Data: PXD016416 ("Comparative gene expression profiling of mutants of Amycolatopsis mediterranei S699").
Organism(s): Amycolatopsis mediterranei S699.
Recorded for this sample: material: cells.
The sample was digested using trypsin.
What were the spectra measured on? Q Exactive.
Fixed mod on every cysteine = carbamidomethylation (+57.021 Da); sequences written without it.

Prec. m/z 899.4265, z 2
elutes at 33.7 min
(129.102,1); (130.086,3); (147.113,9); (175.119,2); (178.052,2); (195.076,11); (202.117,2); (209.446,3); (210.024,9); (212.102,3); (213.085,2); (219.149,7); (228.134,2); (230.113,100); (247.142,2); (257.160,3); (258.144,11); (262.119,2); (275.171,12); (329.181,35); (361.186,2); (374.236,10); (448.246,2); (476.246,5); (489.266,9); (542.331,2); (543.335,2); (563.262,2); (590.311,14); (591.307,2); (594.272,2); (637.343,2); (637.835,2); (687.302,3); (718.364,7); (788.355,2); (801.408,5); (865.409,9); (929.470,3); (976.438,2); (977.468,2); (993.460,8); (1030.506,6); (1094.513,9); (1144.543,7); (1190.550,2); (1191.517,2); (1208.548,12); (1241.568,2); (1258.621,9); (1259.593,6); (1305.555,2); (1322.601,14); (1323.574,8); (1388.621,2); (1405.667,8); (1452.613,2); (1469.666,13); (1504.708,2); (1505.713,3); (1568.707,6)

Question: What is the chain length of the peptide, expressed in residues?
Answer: A total of 15 residues.

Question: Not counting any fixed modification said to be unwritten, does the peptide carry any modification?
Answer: Yes, namely oxidation on M9.

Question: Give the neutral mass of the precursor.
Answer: It is 1796.838 Da, since (m/z − 1.00728) × 2 gives that value.

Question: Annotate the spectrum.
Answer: 147.11 y1, 275.17 y2, 374.24 y3, 489.27 y4, 590.31 y5, 718.36 y6, 865.41 y7, 993.46 y8, 1094.51 y9, 1322.60 y11, 1469.67 y12, 1568.71 y13, 230.11 b2, 329.18 b3, 476.25 b4, 1208.55 b10, 129.10 y1-H2O, 130.09 y1-NH3, 257.16 y2-H2O, 258.14 y2-NH3, 801.41 y7-CH4SO, 929.47 y8-CH4SO, 976.44 y8-NH3, 1305.56 y11-NH3, 1405.67 y12-CH4SO, 212.10 b2-H2O, 213.09 b2-NH3, 687.30 b6-NH3, 788.36 b7-NH3, 1144.54 b10-CH4SO, 1191.52 b10-NH3, 202.12 a2, 219.15 int(VF-CO), 228.13 int(QV), 247.14 int(VF), 262.12 int(FN), 361.19 int(VFN)

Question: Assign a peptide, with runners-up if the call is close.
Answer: TQVFNNTQM(ox)QTDVQK, 99%

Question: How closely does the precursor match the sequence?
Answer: The m/z should be 899.4254 in theory, so the error is +1.2 ppm.